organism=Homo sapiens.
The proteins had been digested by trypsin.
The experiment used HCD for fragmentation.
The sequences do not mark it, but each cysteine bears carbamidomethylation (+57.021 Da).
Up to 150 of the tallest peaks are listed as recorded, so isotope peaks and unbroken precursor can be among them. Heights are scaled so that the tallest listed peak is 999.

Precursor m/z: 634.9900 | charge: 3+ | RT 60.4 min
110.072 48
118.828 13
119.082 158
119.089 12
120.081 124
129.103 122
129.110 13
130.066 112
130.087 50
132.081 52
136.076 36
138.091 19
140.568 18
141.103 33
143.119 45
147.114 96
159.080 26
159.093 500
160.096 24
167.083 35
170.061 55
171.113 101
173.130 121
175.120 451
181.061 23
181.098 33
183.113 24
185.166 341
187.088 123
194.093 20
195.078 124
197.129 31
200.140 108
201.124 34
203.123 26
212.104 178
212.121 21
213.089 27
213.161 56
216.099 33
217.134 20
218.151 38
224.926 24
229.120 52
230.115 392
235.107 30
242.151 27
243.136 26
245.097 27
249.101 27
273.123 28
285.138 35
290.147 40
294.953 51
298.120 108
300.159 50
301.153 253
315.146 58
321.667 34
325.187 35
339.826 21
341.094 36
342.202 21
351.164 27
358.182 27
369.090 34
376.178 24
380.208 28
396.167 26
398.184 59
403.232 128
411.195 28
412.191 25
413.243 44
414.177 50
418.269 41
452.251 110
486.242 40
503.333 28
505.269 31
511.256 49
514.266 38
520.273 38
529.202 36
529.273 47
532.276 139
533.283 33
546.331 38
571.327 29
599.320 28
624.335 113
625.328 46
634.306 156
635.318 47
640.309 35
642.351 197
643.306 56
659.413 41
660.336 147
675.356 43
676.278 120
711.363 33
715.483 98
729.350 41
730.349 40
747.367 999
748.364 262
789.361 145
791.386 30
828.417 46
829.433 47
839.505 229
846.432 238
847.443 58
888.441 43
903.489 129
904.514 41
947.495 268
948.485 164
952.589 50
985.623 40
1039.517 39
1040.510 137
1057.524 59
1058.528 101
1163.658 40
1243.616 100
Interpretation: TQAVELWQTVSQELDR
P(correct): 99%
Modified residues: none | Theoretical neutral mass: 1901.9483 Da | Precursor error: -0.1 ppm | Explained intensity: 54% | Species: Homo sapiens | Measured neutral mass: 1901.948 Da | Residues whose order the peaks leave open: T1-Q2, V4-L6
Annotated peaks:
mz,ion
143.119,internal AV-CO
159.093,imm. W
160.096,imm. W isotope
171.113,internal AV
173.130,internal TV-CO
175.120,y1
183.113,internal TV-H2O
201.124,internal TV
212.104,b2-H2O
213.089,b2-NH3
216.099,internal SQ
229.120,internal VE
230.115,b2
243.136,internal EL
273.123,y2-NH3
290.147,y2
300.159,internal AVE
301.153,b3
315.146,internal WQ
321.667,y5-H2O++
342.202,internal VEL
403.232,y3
413.243,internal AVEL
511.256,b5-H2O
514.266,y4-H2O
529.273,y9-H2O++
532.276,y4
533.283,y4 isotope
624.335,b6-H2O
625.328,b6-NH3
642.351,b6
643.306,y5-NH3
660.336,y5
729.350,y6-H2O
747.367,y6
748.364,y6 isotope
828.417,b7
846.432,y7
847.443,y7 isotope
947.495,y8
1039.517,b9-H2O
1040.510,b9-NH3
1057.524,b9
1058.528,y9-NH3